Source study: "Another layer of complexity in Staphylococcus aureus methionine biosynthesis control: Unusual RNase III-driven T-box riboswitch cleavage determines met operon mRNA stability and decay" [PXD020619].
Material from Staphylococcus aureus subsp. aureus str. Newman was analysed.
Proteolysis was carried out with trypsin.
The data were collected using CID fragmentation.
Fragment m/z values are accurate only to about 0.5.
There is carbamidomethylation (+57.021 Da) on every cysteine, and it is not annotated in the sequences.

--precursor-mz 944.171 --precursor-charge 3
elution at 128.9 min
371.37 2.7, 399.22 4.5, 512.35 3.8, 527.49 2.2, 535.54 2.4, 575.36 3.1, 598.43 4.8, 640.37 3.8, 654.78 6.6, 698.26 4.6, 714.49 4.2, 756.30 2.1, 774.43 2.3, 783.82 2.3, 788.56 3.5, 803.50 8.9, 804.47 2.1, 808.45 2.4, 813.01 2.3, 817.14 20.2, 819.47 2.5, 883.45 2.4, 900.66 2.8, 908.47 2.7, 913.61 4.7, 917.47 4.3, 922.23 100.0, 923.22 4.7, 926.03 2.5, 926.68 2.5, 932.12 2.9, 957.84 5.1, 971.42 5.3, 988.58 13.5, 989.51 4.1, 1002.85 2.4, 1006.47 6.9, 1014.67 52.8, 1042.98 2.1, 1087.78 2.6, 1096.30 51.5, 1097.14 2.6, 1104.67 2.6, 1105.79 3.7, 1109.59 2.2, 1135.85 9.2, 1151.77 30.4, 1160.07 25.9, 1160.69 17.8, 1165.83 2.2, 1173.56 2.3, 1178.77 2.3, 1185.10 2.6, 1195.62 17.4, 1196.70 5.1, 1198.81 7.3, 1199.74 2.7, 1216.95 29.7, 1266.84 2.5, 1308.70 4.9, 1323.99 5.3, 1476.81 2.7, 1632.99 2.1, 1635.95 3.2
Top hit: ALDVIQYNAPLPNILPESEIIENHK (confidence 0.90)
PTMs: none; Formula: C128H204N32O40; Calculated mass: 2829.4913 Da; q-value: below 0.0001; Order taken from the database: A1-V4, Q6-Y7, P10-L11, P12-I14, P16-K25
Peaks accounted for: b4 at 399.22, b5 at 512.35, y10++ at 598.43, b7 at 803.50, b7 isotope at 804.47, y14++ at 817.14, b8 at 917.47, y16++ at 922.23, b9 at 988.58, b9 isotope at 989.51, y18++ at 1014.67, y19++ or b20++ at 1096.30, y20++ at 1160.07, y10 at 1195.62, y10 isotope at 1196.70, b11 at 1198.81, b11 isotope at 1199.74, y21++ at 1216.95, y11 at 1308.70, y14 at 1632.99, b15 at 1635.95